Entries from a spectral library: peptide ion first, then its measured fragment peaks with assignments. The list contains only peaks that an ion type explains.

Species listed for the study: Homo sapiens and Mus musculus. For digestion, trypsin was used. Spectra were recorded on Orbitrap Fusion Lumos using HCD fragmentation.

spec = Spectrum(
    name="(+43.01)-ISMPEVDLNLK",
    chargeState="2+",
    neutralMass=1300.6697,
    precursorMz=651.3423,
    mz_values=[147.113, 157.097, 199.108, 216.135, 226.119, 227.103, 244.129, 260.197, 326.171, 347.175, 357.159, 374.240, 375.170, 441.198, 464.261, 487.324, 529.781, 554.282, 602.351, 668.325, 701.419, 830.461, 909.500, 910.487, 927.513, 1058.553, 1145.585],
    intensity_values=[3, 8, 1, 1, 13, 4, 28, 1, 2, 1, 7, 4, 1, 4, 29, 5, 4, 2, 6, 3, 8, 5, 2, 4, 100, 4, 20],
    ion=["y1", "b1", "int PE-CO", "a2", "b2-H2O", "int PE", "b2", "y2", "int PEV", "a3", "b3-H2O", "y3", "b3", "int PEVD", "y8²⁺", "y4", "y9²⁺", "int PEVDL", "y5", "int PEVDLN", "y6", "y7", "y8-H2O", "y8-NH3", "y8", "y9", "y10"]
)
Reliability: highly likely, 85%

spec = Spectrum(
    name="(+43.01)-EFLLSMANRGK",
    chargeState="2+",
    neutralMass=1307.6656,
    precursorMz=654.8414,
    mz_values=[145.061, 147.113, 173.056, 201.123, 320.124, 382.198, 405.213, 433.208, 438.740, 474.279, 495.282, 545.316, 546.294, 568.816, 615.314, 646.327, 676.355, 746.361, 763.387, 859.447, 876.471, 989.554, 1136.619],
    intensity_values=[6, 11, 20, 4, 70, 4, 8, 50, 10, 6, 10, 17, 6, 16, 5, 8, 23, 6, 100, 5, 62, 18, 7],
    ion=["a1", "y1", "b1", "int LS", "b2", "y7²⁺", "a3", "b3", "y8²⁺", "y4", "y9²⁺", "y5", "b4", "y10²⁺", "b5-H2O", "prec-NH3²⁺", "y6", "b6-H2O", "y7", "y8-NH3", "y8", "y9", "y10"]
)
Reliability: highly likely, 90%

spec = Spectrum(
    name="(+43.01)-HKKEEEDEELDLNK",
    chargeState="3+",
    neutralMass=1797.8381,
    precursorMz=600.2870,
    mz_values=[147.113, 153.077, 181.072, 201.123, 217.082, 229.118, 241.081, 243.145, 244.129, 245.077, 259.092, 261.156, 292.140, 339.663, 356.109, 357.214, 374.119, 374.240, 404.185, 420.235, 461.699, 470.213, 472.240, 489.266, 526.220, 549.279, 590.741, 594.284, 594.611, 602.350, 647.282, 678.322, 704.797, 713.309, 713.382, 731.393, 745.846, 761.336, 807.359, 809.891, 842.427, 860.434, 922.387, 975.461, 1051.432, 1104.503, 1180.469, 1408.584],
    intensity_values=[41, 21, 21, 9, 6, 12, 9, 8, 23, 14, 7, 56, 11, 9, 6, 7, 13, 69, 22, 9, 46, 10, 6, 71, 25, 7, 31, 8, 100, 86, 21, 8, 46, 19, 17, 74, 13, 11, 15, 23, 10, 56, 14, 44, 9, 11, 8, 9],
    ion=["y1", "a1", "b1", "int LD-CO", "int ED-CO", "int LD", "int EE-H2O", "y2-H2O", "y2-NH3", "int ED", "int EE", "y2", "b2-NH3", "b5-NH3²⁺", "int EED-H2O", "y3-NH3", "int EED", "y3", "b6-NH3²⁺", "b3-NH3", "b7-NH3²⁺", "b7²⁺", "y4-NH3", "y4", "b8-NH3²⁺", "b4-NH3", "b9-NH3²⁺", "prec-H2O³⁺", "prec-NH3³⁺", "y5", "b10-NH3²⁺", "b5-NH3", "b11-NH3²⁺", "b11²⁺", "y6-H2O", "y6", "y12²⁺", "b12-NH3²⁺", "b6-NH3", "y13²⁺", "y7-H2O", "y7", "b7-NH3", "y8", "b8-NH3", "y9", "b9-NH3", "b11-NH3"]
)
Reliability: highly likely, 85%